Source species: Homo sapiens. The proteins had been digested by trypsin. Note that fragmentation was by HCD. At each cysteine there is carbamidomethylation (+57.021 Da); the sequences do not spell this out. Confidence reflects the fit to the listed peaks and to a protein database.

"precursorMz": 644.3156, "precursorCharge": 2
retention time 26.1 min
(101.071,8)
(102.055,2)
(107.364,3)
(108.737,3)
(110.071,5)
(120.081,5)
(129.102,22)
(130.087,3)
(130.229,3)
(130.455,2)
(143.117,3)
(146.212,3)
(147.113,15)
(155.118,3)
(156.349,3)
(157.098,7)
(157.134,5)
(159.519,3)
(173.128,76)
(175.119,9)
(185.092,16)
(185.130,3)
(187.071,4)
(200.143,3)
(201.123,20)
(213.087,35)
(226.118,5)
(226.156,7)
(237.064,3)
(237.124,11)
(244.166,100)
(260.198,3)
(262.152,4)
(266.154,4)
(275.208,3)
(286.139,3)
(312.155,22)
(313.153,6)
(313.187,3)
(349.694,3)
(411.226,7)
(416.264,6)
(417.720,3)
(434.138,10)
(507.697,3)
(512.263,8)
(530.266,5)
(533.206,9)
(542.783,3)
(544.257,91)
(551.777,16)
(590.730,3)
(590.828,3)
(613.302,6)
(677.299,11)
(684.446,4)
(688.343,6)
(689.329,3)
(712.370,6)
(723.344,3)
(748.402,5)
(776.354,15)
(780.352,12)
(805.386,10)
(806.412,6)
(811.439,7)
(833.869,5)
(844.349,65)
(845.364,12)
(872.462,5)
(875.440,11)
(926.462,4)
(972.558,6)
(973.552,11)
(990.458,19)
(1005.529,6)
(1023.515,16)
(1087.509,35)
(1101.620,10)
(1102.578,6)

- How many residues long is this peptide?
  The peptide has 12 residues.

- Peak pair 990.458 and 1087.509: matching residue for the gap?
  The observed gap, 97.051, agrees with the residue mass of proline (P), 97.053.

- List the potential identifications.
  SLPDVVM[+15.9949]NGDPK
Match confidence: 0.99

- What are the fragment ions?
  129.102: y1-H2O, 130.087: y1-NH3, 147.113: y1, 173.128: a2, 185.092: internal PD-CO, 201.123: b2, 213.087: internal PD, 226.156: y2-H2O, 244.166: y2, 312.155: internal PDV, 411.226: internal PDVV, 512.263: y10-CH4SO^2, 544.257: y10^2, 677.299: y6, 776.354: y7, 875.440: y8, 926.462: y9-CH4SO, 990.458: y9, 1023.515: y10-CH4SO, 1087.509: y10

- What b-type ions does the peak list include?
  b2.

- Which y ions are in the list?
  y1, y2, y6, y7, y8, y9 and y10.

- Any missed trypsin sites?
  Missed sites: 0.